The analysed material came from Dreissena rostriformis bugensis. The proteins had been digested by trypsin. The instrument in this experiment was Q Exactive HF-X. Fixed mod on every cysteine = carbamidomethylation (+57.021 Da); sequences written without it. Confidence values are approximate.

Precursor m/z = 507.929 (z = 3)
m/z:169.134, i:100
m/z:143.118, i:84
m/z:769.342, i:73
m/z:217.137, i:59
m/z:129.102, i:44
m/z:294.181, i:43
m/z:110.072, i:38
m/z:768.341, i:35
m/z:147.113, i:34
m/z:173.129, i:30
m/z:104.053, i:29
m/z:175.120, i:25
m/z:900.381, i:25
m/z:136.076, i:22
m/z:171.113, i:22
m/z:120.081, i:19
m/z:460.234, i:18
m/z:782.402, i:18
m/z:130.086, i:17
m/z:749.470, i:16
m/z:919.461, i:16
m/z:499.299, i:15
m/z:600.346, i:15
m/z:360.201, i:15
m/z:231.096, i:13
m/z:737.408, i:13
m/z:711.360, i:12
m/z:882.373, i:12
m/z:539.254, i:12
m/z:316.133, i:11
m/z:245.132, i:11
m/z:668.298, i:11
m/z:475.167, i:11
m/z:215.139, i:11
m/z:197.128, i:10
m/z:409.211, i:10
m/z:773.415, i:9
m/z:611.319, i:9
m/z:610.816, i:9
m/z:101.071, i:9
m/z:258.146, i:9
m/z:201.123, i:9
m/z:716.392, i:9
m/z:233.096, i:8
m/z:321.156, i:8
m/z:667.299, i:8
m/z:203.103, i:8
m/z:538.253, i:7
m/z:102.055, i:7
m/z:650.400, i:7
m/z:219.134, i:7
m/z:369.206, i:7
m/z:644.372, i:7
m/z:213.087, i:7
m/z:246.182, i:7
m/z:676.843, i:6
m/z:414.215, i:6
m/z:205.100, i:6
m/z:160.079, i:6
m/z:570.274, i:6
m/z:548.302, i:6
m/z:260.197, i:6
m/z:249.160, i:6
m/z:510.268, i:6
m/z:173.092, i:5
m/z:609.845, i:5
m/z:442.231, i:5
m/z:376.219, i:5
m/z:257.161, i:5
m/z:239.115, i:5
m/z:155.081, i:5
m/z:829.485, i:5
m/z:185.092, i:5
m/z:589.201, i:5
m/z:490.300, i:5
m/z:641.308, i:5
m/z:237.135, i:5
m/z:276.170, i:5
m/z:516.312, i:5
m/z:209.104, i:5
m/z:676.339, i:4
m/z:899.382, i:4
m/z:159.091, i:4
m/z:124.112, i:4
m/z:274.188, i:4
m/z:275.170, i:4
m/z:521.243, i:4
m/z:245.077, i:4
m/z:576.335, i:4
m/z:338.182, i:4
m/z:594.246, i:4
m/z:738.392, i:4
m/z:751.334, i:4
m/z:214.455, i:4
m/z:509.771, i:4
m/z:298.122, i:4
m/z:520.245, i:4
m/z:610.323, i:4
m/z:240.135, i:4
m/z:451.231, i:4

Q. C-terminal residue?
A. K (lysine).

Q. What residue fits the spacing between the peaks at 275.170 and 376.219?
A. gap=101.049; residue=threonine (T); residue mass=101.048

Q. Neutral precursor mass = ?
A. 1520.765 Da, found by subtracting 1.00728 from the m/z and multiplying the difference by 3.

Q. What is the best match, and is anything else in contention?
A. {"GLMTTVHAYTATQK": "very high, 99%"}

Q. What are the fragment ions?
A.
ion	m/z
y1 +K	147.11
y2 +Q	275.17
y3 +T	376.22
y5 +TA	548.30
y6 +Y	711.36
y7 +A	782.40
y8 +H	919.46
y8(2+)	460.23
y9(2+) +V	509.77
y11(2+) +TT	610.82
y12(2+) +M	676.34
b2 +GL	171.11
y1-18	129.10
y1-17	130.09
y2-18	257.16
y2-17	258.15
y8-18(2+)	451.23
a2	143.12
int(TVH)	338.18
imm. Q	101.07
imm. M	104.05
imm. H	110.07
imm. Y	136.08
y11(2+) isotope	611.32
y12(2+) isotope	676.84

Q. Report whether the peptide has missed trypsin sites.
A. No, none.